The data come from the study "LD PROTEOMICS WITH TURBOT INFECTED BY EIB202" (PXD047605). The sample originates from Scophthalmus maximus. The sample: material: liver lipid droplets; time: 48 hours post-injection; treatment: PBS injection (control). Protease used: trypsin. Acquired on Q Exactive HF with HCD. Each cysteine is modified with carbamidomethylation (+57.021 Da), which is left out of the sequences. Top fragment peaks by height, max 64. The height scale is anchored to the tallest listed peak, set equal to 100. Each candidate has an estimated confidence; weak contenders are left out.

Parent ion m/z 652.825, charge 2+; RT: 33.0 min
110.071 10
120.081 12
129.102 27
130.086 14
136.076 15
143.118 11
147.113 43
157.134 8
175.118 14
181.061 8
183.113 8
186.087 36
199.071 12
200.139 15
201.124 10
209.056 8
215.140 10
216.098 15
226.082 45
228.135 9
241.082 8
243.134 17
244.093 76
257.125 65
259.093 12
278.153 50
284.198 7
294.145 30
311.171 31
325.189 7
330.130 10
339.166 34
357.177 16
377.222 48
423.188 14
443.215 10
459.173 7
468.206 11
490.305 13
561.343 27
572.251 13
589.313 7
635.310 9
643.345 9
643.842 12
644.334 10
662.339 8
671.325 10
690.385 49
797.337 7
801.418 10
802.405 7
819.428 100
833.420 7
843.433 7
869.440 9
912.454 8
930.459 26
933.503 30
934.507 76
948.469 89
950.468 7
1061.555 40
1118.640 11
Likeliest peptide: ENLEEEAIVMK (confidence 0.99)
Modified residues: none
Chemical formula: C55H93N13O21S
Explained intensity: 62%
Bond coverage: 9 of 10
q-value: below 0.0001
Assignments:
110.071 10 unassigned
120.081 12 unassigned
129.102 27 y1-H2O
130.086 14 y1-NH3
136.076 15 unassigned
143.118 11 unassigned
147.113 43 y1
157.134 8 unassigned
175.118 14 unassigned
181.061 8 unassigned
183.113 8 unassigned
186.087 36 unassigned
199.071 12 unassigned
200.139 15 internal-NL-CO
201.124 10 unassigned
209.056 8 unassigned
215.140 10 internal-LE-CO
216.098 15 a2
226.082 45 b2-H2O
228.135 9 internal-NL
241.082 8 internal-EE-H2O
243.134 17 internal-LE
244.093 76 b2
257.125 65 unassigned
259.093 12 internal-EE
278.153 50 y2
284.198 7 internal-AIV
294.145 30 unassigned
311.171 31 unassigned
325.189 7 unassigned
330.130 10 internal-EEA
339.166 34 b3-H2O
357.177 16 b3
377.222 48 y3
423.188 14 unassigned
443.215 10 internal-EEAI
459.173 7 internal-EEEA
468.206 11 b4-H2O
490.305 13 y4
561.343 27 y5
572.251 13 unassigned
589.313 7 unassigned
635.310 9 unassigned
643.345 9 unassigned
643.842 12 unassigned
644.334 10 unassigned
662.339 8 unassigned
671.325 10 unassigned
690.385 49 y6
797.337 7 b7-H2O
801.418 10 y7-H2O
802.405 7 y7-NH3
819.428 100 y7
833.420 7 unassigned
843.433 7 unassigned
869.440 9 unassigned
912.454 8 unassigned
930.459 26 y8-H2O
933.503 30 unassigned
934.507 76 unassigned
948.469 89 y8
950.468 7 unassigned
1061.555 40 y9
1118.640 11 unassigned